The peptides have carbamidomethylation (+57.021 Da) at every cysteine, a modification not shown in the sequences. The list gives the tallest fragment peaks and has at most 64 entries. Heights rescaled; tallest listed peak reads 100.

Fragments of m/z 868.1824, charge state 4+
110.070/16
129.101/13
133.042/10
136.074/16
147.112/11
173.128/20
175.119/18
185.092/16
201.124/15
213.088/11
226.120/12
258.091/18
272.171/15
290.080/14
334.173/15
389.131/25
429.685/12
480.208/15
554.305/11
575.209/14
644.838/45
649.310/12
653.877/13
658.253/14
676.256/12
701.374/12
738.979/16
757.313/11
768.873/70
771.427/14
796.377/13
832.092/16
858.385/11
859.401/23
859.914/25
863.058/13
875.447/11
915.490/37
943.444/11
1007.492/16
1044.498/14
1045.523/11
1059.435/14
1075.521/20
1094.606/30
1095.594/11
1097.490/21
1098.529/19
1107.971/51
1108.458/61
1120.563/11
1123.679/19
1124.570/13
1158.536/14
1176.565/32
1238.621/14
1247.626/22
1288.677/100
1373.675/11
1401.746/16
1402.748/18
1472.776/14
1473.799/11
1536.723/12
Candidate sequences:
1. CEEGVTVTTPSLSGTDSYLALPALTNTHHELR	highly likely, 90%
Mods: only the fixed ones
Theoretical neutral mass: 3468.6831 Da
Precursor mass error: +5.0 ppm
Share of listed intensity explained: 32%
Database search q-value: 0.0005
Source protein: Basement membrane-specific heparan sulfate proteoglycan core protein (HSPG2, A0AAA9TDR0)
Observed mass: 3468.700 Da
Annotated peaks:
110.070/16 H immonium
129.101/13 unassigned
133.042/10 a1
136.074/16 Y immonium
147.112/11 unassigned
173.128/20 unassigned
175.119/18 y1
185.092/16 unassigned
201.124/15 unassigned
213.088/11 unassigned
226.120/12 unassigned
258.091/18 unassigned
272.171/15 unassigned
290.080/14 b2
334.173/15 unassigned
389.131/25 unassigned
429.685/12 unassigned
480.208/15 unassigned
554.305/11 y4
575.209/14 b5
644.838/45 y11++
649.310/12 unassigned
653.877/13 unassigned
658.253/14 b6-H2O
676.256/12 b6
701.374/12 y12++
738.979/16 unassigned
757.313/11 b7-H2O
768.873/70 unassigned
771.427/14 unassigned
796.377/13 unassigned
832.092/16 unassigned
858.385/11 unassigned
859.401/23 unassigned
859.914/25 unassigned
863.058/13 unassigned
875.447/11 unassigned
915.490/37 unassigned
943.444/11 unassigned
1007.492/16 y8
1044.498/14 unassigned
1045.523/11 unassigned
1059.435/14 unassigned
1075.521/20 unassigned
1094.606/30 unassigned
1095.594/11 unassigned
1097.490/21 unassigned
1098.529/19 y20++
1107.971/51 unassigned
1108.458/61 unassigned
1120.563/11 y9
1123.679/19 unassigned
1124.570/13 unassigned
1158.536/14 unassigned
1176.565/32 unassigned
1238.621/14 y23-NH3++
1247.626/22 unassigned
1288.677/100 y11
1373.675/11 unassigned
1401.746/16 y12
1402.748/18 y12 13C
1472.776/14 y13
1473.799/11 unassigned
1536.723/12 unassigned

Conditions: Species: Bos taurus. The sample: strain: Holstein; material: rumen epithelium. The enzyme used for digestion was trypsin. How were the spectra acquired? On Q Exactive HF, using HCD.